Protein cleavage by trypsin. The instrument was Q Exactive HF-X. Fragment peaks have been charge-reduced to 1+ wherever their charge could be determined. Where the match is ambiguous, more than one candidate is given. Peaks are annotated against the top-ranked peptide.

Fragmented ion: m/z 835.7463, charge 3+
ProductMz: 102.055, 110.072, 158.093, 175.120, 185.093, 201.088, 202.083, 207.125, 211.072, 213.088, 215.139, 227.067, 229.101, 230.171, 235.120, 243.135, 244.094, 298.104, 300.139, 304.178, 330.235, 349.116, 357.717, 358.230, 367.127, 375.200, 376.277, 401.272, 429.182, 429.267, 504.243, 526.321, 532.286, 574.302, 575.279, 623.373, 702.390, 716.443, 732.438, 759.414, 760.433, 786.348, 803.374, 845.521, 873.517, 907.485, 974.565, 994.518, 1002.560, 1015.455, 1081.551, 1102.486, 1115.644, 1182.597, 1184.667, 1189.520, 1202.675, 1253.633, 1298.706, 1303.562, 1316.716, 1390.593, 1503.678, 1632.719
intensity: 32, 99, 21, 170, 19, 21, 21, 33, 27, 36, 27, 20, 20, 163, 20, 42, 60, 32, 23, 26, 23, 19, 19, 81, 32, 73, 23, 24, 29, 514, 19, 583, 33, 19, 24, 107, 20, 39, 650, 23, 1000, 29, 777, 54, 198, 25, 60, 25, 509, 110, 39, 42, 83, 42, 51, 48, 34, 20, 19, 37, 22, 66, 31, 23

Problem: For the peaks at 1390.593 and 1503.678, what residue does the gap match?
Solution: The gap comes to 113.085. The residue that fits is leucine or isoleucine (L/I), residue mass 113.084.

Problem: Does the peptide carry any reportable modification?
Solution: Yes, list a TMT 6/10/11-plex tag on the N-terminus.

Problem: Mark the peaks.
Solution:
  760.433 b5
  803.374 y7
  732.438 a5
  526.321 b3
  429.267 b2
  1002.560 b7
  873.517 b6
  175.120 y1
  230.171 intact tag
  1015.455 y9
  623.373 b4
  110.072 imm H
  1115.644 b8
  358.230 b1
  375.200 y3
  1390.593 y13
  974.565 a7
  845.521 a6
  1184.667 b9-H2O
  1189.520 y11
  1102.486 y10
  243.135 int(IE)
  1303.562 y12
  213.088 int(PD)
  1202.675 b9
  207.125 int(PH-CO)
  102.055 imm E
  1503.678 y14
  786.348 y7-NH3
  429.182 int(PMAE)
  215.139 int(IE-CO)
  575.279 y5
  401.272 a2
  300.139 int(PMA)
  330.235 a1
  1632.719 y15
  1316.716 b10
  201.088 int(AE)
  158.093 y1-NH3
  202.083 int(SN)
  235.120 int(PH)
  229.101 int(PM)
  1298.706 b10-H2O
  504.243 y4
  185.093 int(SP)
  574.302 int(PPHIE)

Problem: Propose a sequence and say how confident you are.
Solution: [+229.1629]-QAPPHIELSNSSPDPMAEAER
Certainty: 0.99
Lower-ranked matches: none found

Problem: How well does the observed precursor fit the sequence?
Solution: m/z calculated: 835.7462. Resulting error: +0.1 ppm.